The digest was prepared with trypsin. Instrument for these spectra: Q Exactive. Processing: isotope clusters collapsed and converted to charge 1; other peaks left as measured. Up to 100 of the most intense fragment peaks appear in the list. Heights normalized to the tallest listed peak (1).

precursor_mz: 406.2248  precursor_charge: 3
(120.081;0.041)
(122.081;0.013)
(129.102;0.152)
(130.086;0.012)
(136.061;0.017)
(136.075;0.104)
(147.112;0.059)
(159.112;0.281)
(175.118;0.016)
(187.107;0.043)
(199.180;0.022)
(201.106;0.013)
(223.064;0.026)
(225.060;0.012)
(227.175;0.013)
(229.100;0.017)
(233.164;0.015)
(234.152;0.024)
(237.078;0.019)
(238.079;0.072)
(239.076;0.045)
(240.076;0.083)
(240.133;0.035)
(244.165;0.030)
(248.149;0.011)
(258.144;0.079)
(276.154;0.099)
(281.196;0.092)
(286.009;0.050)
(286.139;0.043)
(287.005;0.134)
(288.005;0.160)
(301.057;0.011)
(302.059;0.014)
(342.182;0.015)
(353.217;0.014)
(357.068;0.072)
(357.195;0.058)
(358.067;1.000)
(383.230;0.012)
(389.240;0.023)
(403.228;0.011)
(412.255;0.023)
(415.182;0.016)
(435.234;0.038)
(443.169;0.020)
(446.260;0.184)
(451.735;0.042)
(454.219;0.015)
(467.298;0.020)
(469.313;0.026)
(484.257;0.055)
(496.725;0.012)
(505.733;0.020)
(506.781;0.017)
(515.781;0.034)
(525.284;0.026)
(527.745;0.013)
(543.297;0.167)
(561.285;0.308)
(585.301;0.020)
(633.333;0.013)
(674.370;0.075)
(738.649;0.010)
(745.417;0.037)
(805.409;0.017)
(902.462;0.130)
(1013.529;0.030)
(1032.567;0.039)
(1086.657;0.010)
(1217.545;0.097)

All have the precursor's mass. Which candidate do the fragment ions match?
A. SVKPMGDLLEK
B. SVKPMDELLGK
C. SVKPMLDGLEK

C

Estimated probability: 99%
Ion assignments: 129.102 (y1-H2O+) | 130.086 (y1-NH3+) | 147.112 (y1+) | 159.112 (a2+) | 187.107 (b2+) | 258.144 (y2-H2O+) | 276.154 (y2+) | 286.139 (int. LDG) | 342.182 (int. PML) | 357.195 (int. KPM) | 389.240 (y3+) | 412.255 (b4+) | 415.182 (int. DGLE) | 446.260 (y4+) | 451.735 (y8++) | 506.781 (y9-H2O++) | 515.781 (y9++) | 525.284 (b5-H2O+) | 543.297 (b5+) | 561.285 (y5+) | 674.370 (y6+) | 805.409 (y7+) | 902.462 (y8+) | 1013.529 (y9-NH3+)